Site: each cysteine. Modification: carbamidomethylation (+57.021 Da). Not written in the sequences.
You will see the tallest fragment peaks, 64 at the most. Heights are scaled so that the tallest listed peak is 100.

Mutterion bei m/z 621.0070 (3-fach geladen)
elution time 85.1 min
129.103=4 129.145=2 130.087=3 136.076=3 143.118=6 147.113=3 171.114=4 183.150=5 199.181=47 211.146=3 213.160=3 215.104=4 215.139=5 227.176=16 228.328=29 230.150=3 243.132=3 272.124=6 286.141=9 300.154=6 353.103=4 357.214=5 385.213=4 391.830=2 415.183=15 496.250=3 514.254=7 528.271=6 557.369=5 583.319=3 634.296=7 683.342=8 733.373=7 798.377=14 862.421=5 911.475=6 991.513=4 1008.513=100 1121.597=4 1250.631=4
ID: LIVDGIEIPLDGNHVEK
Assignment confidence: high
PTMs: none; Theoretical neutral mass: 1859.9993 Da; Bonds covered: 7 of 16; Observed mass: 1859.999 Da; Order not shown by the fragments: V3-I6, P9-L10, G12-E16
Peak identities:
mz,ion
147.113,y1
683.342,y6
798.377,y7
1008.513,y9
1121.597,y10
1250.631,y11
227.176,b2
129.103,y1-H2O
130.087,y1-NH3
357.214,y3-H2O
496.250,y9-NH3++
199.181,a2
143.118,int(GI-CO)
171.114,int(GI)
183.150,int(IP-CO)
211.146,int(IP)
213.160,int(IV)
215.104,int(VD)
215.139,int(IE-CO)
243.132,int(IE)
272.124,int(VDG)
286.141,int(DGI)
300.154,int(GIE)
415.183,int(DGIE)
634.296,int(PLDGNH)

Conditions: Origin (species): Kingella kingae PYKK081. Experimental condition: strain: KK03; genotype: wild type; material: purified type IV pili; medium: chocolate agar. Cleaved with trypsin. The data come from Orbitrap Exploris 480.